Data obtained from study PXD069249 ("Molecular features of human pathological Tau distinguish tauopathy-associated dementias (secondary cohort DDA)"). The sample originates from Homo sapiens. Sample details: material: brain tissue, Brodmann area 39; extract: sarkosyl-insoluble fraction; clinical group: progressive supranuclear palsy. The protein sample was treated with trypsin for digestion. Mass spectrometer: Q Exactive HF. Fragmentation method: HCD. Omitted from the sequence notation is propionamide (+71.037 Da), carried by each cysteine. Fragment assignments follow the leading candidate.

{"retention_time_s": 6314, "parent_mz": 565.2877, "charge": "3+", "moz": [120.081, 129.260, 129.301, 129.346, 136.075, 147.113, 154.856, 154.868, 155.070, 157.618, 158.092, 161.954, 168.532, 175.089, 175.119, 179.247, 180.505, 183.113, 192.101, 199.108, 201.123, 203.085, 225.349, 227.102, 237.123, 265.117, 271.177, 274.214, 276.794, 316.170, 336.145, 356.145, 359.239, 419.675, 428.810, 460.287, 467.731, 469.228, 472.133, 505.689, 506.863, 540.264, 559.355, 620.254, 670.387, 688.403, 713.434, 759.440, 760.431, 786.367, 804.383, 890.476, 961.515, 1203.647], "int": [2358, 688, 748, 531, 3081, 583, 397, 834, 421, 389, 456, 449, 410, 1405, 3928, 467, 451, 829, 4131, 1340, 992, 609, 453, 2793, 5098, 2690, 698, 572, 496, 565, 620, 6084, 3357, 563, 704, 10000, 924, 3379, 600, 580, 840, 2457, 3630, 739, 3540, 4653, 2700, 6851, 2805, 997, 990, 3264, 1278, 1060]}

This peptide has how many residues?
A total of 15 residues.

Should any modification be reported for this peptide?
Affirmative: formylation on T10.

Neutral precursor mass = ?
1692.841 Da = 3 × (m/z − 1.00728).

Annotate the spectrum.
136.08 → immonium Y
158.09 → y1-NH3
175.09 → internal AM-CO
175.12 → y1
183.11 → internal VT-H2O
199.11 → internal TP
201.12 → internal VT
203.09 → internal AM
227.10 → internal PE
237.12 → a2
265.12 → b2
271.18 → y2-NH3
316.17 → internal IAM
356.15 → internal PEE
359.24 → y3
460.29 → y4
469.23 → internal PEEI
540.26 → internal PEEIA
559.36 → y5
620.25 → b5
670.39 → y6-H2O
688.40 → y6
759.44 → y7
786.37 → b7-H2O
804.38 → b7
890.48 → y8
961.52 → y9
1203.65 → y11

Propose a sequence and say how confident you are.
YTPEEIAMAT[Formyl]VTALR
Probability: 0.90

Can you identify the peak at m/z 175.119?
m/z 175.119 is labelled y1, which refers to the last residue (R), charge 1+.

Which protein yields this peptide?
Fructose-bisphosphate aldolase C (ALDOC, P09972), residues 244 to 258.

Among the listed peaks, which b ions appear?
b2, b5 and b7.